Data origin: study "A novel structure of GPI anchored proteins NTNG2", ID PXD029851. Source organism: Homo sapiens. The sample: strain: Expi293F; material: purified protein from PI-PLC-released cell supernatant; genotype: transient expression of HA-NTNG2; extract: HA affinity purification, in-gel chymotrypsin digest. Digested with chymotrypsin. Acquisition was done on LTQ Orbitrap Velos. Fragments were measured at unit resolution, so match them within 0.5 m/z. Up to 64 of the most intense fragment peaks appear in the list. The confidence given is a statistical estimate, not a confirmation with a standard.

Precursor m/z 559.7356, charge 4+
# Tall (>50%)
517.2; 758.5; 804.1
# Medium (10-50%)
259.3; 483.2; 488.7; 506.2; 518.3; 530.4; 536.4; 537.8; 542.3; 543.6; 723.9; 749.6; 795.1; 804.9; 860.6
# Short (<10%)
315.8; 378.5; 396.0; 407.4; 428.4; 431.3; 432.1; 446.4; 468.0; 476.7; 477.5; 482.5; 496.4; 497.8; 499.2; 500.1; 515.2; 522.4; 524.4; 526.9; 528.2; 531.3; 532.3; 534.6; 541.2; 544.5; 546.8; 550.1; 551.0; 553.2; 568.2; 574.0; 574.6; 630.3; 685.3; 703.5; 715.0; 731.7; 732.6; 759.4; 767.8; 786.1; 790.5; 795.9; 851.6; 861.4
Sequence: EC(cam)REGAAGPKC(cam)DDC(cam)LPTHY
Chance of being right: 0.90
Chemical formula: C90H138N28O33S3; Theoretical neutral mass: 2234.9143 Da; Precursor mass error: -0.5 ppm; Protein match: Netrin-G2 (NTNG2, Q96CW9); Position in protein: 428-446; Taxon: Homo sapiens; Neutral mass: 2234.913 Da
Peaks accounted for:
259.3: y4(2+)
483.2: b13(3+)
499.2: y4-18
517.2: y4
518.3: y4 13C
536.4: b14(3+)
630.3: y5
685.3: b6-18
723.9: b13(2+)
758.5: y13-18(2+)
795.1: b14-18(2+)
804.1: b14(2+)
860.6: b15(2+)